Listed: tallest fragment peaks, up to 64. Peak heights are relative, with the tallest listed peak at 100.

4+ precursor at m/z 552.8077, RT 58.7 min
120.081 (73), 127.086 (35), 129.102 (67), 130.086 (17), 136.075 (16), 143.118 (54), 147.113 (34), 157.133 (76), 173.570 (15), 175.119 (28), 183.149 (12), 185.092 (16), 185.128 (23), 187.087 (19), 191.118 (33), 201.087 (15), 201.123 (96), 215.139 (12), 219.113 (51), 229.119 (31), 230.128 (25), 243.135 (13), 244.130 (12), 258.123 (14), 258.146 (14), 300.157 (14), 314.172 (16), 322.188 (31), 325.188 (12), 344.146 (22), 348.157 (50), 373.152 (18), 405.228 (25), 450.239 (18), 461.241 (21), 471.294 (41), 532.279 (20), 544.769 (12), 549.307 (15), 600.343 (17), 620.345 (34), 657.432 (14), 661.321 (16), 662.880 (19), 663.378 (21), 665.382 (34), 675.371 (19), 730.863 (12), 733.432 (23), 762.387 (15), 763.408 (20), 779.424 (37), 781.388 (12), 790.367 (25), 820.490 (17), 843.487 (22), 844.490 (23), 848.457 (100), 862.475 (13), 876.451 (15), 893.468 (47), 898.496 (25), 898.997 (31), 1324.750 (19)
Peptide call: ALDIDLDKPLADSEKLPVQK (prob. 90%)
Explained intensity: 24%
Cleavages seen: 6 of 19
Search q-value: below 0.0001
Measured neutral mass: 2207.202 Da
Peak identities: y1-H2O 129.102, y1-NH3 130.086, y1 147.113, a2 157.133, b2 185.128, y2-NH3 258.146, b3 300.157, y4 471.294, y12²⁺ 662.880, y12²⁺ M+1 663.378, y18³⁺ 675.371, y16²⁺ 898.496, y16²⁺ M+1 898.997, y12 1324.750
Probable second peptide in the scan: AWDIAVATMK (2+, m/z 553.29): b2 258.123, b3 373.152, y4 450.239, y5 549.307, y6 620.345, y7 733.432, y8 848.457

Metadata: Sample from Mus musculus. Conditions of this sample: material: lacrimal gland; strain: BALB/c; health: healthy control; time: 38 weeks of age; extract: urea lysate, S-Trap tryptic digest. Peptides were generated by digestion with trypsin. Instrument used: Orbitrap Fusion ETD. Fragmentation used: HCD.